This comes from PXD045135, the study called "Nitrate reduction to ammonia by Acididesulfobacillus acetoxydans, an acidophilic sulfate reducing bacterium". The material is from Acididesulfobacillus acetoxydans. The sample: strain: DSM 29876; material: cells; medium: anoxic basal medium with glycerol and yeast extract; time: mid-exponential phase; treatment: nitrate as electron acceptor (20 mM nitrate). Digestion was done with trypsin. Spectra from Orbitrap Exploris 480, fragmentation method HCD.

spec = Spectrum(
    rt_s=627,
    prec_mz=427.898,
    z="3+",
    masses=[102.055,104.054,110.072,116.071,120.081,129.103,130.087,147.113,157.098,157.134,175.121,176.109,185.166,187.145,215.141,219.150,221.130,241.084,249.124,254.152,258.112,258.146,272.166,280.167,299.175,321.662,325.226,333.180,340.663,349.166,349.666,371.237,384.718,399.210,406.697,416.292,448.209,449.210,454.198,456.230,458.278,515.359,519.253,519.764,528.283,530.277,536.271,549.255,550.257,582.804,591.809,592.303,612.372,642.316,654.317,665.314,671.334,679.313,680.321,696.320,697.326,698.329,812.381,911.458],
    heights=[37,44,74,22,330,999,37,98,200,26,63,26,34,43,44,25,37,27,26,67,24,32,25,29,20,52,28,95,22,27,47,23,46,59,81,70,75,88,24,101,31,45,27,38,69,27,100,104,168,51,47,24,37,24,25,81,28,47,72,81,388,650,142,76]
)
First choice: VGTIVFEHHSR
Estimated probability: 0.99
Next best: none in contention
Mods: none; Molecular formula: C57H88N18O16; Monoisotopic mass: 1280.6626 Da; Intensity explained: 46%; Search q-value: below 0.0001; From protein: Metal-sensitive transcriptional repressor (DEACI_2380, A0A8S0VX91); Residues whose order the peaks leave open: H9-S10
Interpreted peaks: 102.055 [E immonium] | 110.072 [H immonium] | 120.081 [F immonium] | 129.103 [a2] | 157.098 [b2] | 175.121 [y1] | 187.145 [TI-CO internal] | 215.141 [TI internal] | 258.146 [b3] | 399.210 [y3] | 406.697 [y6 2+] | 456.230 [y7 2+] | 536.271 [y4] | 582.804 [y10-H2O 2+] | 591.809 [y10 2+] | 665.314 [y5] | 812.381 [y6] | 911.458 [y7]
Another precursor seems to contribute: GVFTDGEK, charge 2, m/z 426.71; its peaks: 147.113 [y1] | 333.180 [y3] | 448.209 [y4] | 549.255 [y5] | 696.320 [y6]